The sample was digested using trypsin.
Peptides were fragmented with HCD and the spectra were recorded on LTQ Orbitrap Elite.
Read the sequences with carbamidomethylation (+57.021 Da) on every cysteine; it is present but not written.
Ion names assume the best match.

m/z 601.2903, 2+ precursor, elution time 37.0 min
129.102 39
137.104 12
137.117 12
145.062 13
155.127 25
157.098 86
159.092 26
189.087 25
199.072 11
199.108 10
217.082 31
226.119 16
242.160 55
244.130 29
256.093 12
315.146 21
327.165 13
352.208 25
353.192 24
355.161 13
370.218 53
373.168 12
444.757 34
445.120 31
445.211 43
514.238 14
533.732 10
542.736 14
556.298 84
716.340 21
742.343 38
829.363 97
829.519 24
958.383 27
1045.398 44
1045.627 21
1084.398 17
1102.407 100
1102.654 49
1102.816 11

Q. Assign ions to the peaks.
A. 129.10 (a2), 137.12 (y1-H2O), 145.06 (int(GS)), 155.13 (y1), 157.10 (b2), 159.09 (immonium W), 189.09 (int(SE-CO)), 199.07 (int(SE-H2O)), 217.08 (int(SE)), 226.12 (b3-H2O), 242.16 (y2), 244.13 (b3), 315.15 (int(WQ)), 352.21 (y3-H2O), 353.19 (y3-NH3), 355.16 (b4-H2O), 370.22 (y3), 373.17 (b4), 514.24 (y8-H2O++), 556.30 (y4)

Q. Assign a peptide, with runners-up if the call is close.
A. VGSESWWQSK(+8) - 0.99